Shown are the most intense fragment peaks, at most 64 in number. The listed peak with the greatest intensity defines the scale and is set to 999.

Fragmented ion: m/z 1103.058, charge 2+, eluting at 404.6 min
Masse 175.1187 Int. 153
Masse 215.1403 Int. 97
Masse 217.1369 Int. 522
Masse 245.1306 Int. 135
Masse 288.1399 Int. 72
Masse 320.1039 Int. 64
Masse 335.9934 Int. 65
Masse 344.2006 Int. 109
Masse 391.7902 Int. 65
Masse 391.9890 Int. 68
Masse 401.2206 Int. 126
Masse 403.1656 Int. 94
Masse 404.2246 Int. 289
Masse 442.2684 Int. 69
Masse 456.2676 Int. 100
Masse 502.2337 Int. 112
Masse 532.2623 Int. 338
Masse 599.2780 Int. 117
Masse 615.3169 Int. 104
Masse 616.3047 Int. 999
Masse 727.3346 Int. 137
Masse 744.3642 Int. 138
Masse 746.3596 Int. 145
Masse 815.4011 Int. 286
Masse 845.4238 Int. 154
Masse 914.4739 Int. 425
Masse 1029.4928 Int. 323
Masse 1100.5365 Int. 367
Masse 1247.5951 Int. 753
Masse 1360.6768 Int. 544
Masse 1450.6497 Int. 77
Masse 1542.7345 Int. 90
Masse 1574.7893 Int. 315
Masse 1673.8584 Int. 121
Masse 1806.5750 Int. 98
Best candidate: MLVGMVDVIFADVAQPDQTR (confidence 99%)
PTMs: none; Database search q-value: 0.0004; Protein match: rRNA 2'-O-methyltransferase fibrillarin (TRIADDRAFT_64190, B3S5V8); Order not fixed by the main ion series: M1-L2, P16-D17, Q18-T19
Matched peaks:
616.3047 y5
1247.5951 y11
1360.6768 y12
217.1369 a2
914.4739 y8
1100.5365 y10
532.2623 b5
1029.4928 y9
1574.7893 y14
404.2246 y3
815.4011 y7
845.4238 b8
175.1187 y1
746.3596 b7
744.3642 y6
727.3346 y6-NH3
245.1306 b2
401.2206 b4
1673.8584 y15
599.2780 y5-NH3
502.2337 y4-NH3
344.2006 b3
403.1656 int(GMVD)
288.1399 int(VGM)

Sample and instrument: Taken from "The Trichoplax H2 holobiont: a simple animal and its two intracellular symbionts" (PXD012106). organism=Trichoplax sp. H2. Recorded for this sample: material: whole animals. Proteins were cut into peptides with trypsin. The peptide ions were fragmented by HCD; the mass spectrometer was Q Exactive.